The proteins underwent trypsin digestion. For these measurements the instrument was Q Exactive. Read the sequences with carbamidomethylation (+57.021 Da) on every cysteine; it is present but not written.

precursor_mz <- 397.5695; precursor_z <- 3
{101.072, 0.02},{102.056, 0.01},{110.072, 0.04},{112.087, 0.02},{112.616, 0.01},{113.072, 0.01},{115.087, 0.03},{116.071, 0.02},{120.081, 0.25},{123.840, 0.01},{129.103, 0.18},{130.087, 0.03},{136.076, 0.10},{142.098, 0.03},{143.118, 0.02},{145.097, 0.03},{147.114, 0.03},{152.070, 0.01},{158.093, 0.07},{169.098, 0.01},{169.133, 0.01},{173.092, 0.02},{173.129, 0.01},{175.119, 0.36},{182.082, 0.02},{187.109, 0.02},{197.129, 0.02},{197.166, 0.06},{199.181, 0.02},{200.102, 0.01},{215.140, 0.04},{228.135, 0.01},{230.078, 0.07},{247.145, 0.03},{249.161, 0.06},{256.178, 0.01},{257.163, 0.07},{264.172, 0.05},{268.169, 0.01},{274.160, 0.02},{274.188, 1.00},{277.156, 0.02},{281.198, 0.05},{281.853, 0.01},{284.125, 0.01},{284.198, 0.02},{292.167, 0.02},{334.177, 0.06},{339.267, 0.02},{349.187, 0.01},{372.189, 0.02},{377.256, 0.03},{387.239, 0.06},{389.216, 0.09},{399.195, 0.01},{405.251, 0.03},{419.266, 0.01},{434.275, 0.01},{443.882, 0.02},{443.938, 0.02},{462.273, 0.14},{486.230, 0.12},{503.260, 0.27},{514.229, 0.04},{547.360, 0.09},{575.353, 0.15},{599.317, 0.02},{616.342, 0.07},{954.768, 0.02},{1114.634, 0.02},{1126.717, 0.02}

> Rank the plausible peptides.
KYLGLLNDVR
Estimated confidence: 99%

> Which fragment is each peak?
112.087 -> immonium R-17 | 136.076 -> immonium Y | 158.093 -> y1-17 | 175.119 -> y1 | 228.135 -> LN internal | 230.078 -> ND internal | 249.161 -> YL-28 internal | 256.178 -> y2-18 | 257.163 -> y2-17 | 264.172 -> a2 | 274.188 -> y2 | 277.156 -> YL internal | 284.198 -> LGL internal | 292.167 -> b2 | 334.177 -> YLG internal | 372.189 -> y3-17 | 377.256 -> a3 | 387.239 -> b3-18 | 389.216 -> y3 | 405.251 -> b3 | 434.275 -> a4 | 462.273 -> b4 | 486.230 -> y4-17 | 503.260 -> y4 | 547.360 -> a5 | 575.353 -> b5 | 599.317 -> y5-17 | 616.342 -> y5

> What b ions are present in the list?
b2, b3, b4 and b5.